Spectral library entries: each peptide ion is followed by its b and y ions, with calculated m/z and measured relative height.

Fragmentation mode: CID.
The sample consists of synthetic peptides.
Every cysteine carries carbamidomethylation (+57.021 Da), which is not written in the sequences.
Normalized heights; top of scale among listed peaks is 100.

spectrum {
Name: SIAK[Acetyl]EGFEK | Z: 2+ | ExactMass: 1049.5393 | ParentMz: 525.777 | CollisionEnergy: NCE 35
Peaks
201.123	19.0 b2
272.160	6.0 b3
276.155	3.0 y2
286.158	2.0 b5++
390.200	1.0 y6++
423.224	4.0 y3
425.719	64.0 y7++
442.266	11.0 b4
480.245	13.0 y4
482.261	4.0 y8++
571.309	6.0 b5
609.288	28.0 y5
628.330	2.0 b6
775.398	3.0 b7
779.393	19.0 y6
850.430	100.0 y7
904.441	8.0 b8
}

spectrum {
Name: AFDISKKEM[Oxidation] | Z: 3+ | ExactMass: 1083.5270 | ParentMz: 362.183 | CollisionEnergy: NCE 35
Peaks
166.053	6.0 y1
219.113	12.0 b2
319.663	3.0 y5++
334.140	6.0 b3
376.205	14.0 y6++
433.718	100.0 y7++
460.248	3.0 b8++
507.252	52.0 y8++
638.318	2.0 y5
}

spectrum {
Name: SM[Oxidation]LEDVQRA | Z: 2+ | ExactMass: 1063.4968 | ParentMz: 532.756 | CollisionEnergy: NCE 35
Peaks
235.075	49.0 b2
246.156	20.0 y2
348.159	24.0 b3
374.215	39.0 y3
415.722	2.0 y7++
473.283	18.0 y4
477.201	23.0 b4
488.232	88.0 b8++
489.240	9.0 y8++
588.310	47.0 y5
592.228	12.0 b5
691.297	18.0 b6
717.353	58.0 y6
819.355	12.0 b7
830.437	100.0 y7
}

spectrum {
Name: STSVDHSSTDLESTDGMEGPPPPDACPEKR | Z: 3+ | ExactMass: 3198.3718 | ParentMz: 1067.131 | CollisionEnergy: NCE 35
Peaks
303.214	3.3 y2
375.187	1.1 b4
380.692	4.4 y6++
438.206	3.3 y7++
451.696	3.3 b9++
486.732	5.5 y8++
490.214	3.3 b5
509.210	2.2 b10++
529.309	19.8 y4
535.258	20.9 y9++
565.752	3.3 b11++
583.785	23.1 y10++
627.273	13.2 b6
630.273	2.2 b12++
632.311	67.0 y11++
660.822	29.7 y12++
673.789	5.5 b13++
689.340	8.8 y5
714.305	11.0 b7
724.313	5.5 b14++
725.343	7.7 y13++
760.377	92.3 y6
781.826	7.7 b15++
790.863	2.2 y14++
801.337	9.9 b8
810.337	4.4 b16++
819.374	100.0 y15++
875.404	20.9 y7
876.888	11.0 y16++
902.385	27.5 b9
927.411	8.8 y17++
940.379	3.3 b18++
968.889	3.3 b19++
970.927	18.7 y18++
972.457	35.2 y8
1017.412	42.8 b10
1035.449	42.8 y19++
1069.510	9.9 y9
1091.991	19.8 y20++
1114.468	7.7 b22++
1130.496	19.8 b11
1149.504	12.1 y21++
1162.995	5.5 b23++
1166.562	64.8 y10
1200.028	6.6 y22++
1220.508	18.7 b24++
1243.544	43.9 y23++
1256.027	8.8 b25++
1259.539	31.9 b12
1263.615	50.5 y11
1287.060	52.7 y24++
1320.636	37.4 y12
1336.042	9.9 b26++
1346.571	16.5 b13
1355.590	41.7 y25++
1384.568	6.6 b27++
1413.103	26.4 y26++
1447.618	17.6 b14
1449.090	11.0 b28++
1449.679	31.9 y13
1462.637	6.6 y27++
1506.153	5.5 y28++
1513.137	2.2 b29++
1556.677	1.1 y29++
1562.645	47.2 b15
1580.720	3.3 y14
1619.667	7.7 b16
1637.741	7.7 y15
1750.707	9.9 b17
1752.768	4.4 y16
1853.816	1.1 y17
1879.750	23.1 b18
1936.771	20.9 b19
1940.848	3.3 y18
}

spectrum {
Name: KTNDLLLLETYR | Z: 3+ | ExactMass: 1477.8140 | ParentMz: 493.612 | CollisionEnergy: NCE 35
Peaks
175.119	3.0 y1
284.640	5.0 y4++
286.656	2.0 b5++
338.182	17.0 y2
341.182	42.0 y5++
343.198	13.0 b6++
397.724	32.0 y6++
399.740	56.0 b7++
439.230	41.0 y3
454.266	5.0 y7++
456.282	78.0 b8++
459.220	2.0 b4
520.803	40.0 b9++
568.273	100.0 y4
571.327	27.0 b10++
572.304	20.0 b5
652.858	2.0 b11++
675.867	1.0 y11++
681.357	50.0 y5
685.388	61.0 b6
794.441	12.0 y6
798.472	65.0 b7
911.556	7.0 b8
}

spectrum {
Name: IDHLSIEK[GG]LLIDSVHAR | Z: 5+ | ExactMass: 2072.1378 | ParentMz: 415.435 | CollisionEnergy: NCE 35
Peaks
175.119	2.0 y1
183.592	1.0 b3++
192.111	3.0 y3++
229.118	5.0 b2
241.645	2.0 y4++
246.156	2.0 y2
266.480	3.0 y7+++
283.650	6.0 b5++
285.161	10.0 y5++
304.175	6.0 y8+++
340.192	4.0 b6++
341.870	7.0 y9+++
342.675	27.0 y6++
350.857	7.0 b8+++
366.177	5.0 b3
383.215	9.0 y3
388.552	36.0 b9+++
399.217	100.0 y7++
404.714	33.0 b7++
422.582	4.0 y10+++
426.247	5.0 b10+++
455.759	52.0 y8++
463.942	2.0 b11+++
465.597	8.0 y11+++
479.261	2.0 b4
482.283	4.0 y4
503.291	10.0 y12+++
512.301	10.0 y9++
525.783	15.0 b8++
531.294	1.0 b13+++
532.302	7.0 y13+++
564.317	1.0 b14+++
566.293	6.0 b5
569.315	5.0 y5
569.997	4.0 y14+++
582.325	14.0 b9++
633.370	2.0 y10++
638.867	8.0 b10++
679.377	2.0 b6
684.342	8.0 y6
695.409	3.0 b11++
697.891	2.0 y11++
797.426	1.0 y7
808.420	2.0 b7
}

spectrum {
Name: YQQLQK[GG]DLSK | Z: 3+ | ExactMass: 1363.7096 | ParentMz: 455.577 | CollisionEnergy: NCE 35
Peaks
147.113	22.0 y1
234.145	45.0 y2
292.129	100.0 b2
347.229	57.0 y3
352.701	79.0 y5++
416.730	33.0 y6++
420.188	51.0 b3
462.256	60.0 y4
473.272	42.0 y7++
509.751	33.0 b7++
533.272	61.0 b4
537.301	92.0 y8++
566.293	8.0 b8++
601.330	34.0 y9++
609.809	10.0 b9++
661.330	24.0 b5
704.394	93.0 y5
832.452	11.0 y6
903.468	1.0 b6
1018.495	2.0 b7
}

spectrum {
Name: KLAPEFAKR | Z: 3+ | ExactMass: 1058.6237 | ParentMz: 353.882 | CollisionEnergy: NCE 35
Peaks
175.119	3.3 y1
261.163	76.7 y4++
303.214	6.7 y2
374.251	76.7 y3
409.730	70.0 y7++
410.276	23.3 b4
466.272	100.0 y8++
521.319	10.0 y4
539.319	10.0 b5
747.415	6.7 y6
}

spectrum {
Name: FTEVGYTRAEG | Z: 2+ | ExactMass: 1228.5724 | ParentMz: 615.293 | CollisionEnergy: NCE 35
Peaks
249.123	12.0 b2
276.119	4.0 y3
378.166	23.0 b3
432.220	13.0 y4
477.234	32.0 b4
491.235	6.0 y9++
513.256	7.0 b9++
533.268	33.0 y5
534.256	13.0 b5
541.759	6.0 y10++
577.777	78.0 b10++
696.331	23.0 y6
697.319	16.0 b6
753.353	100.0 y7
798.367	3.0 b7
852.421	33.0 y8
954.468	9.0 b8
981.464	22.0 y9
1025.505	13.0 b9
1082.511	2.0 y10
}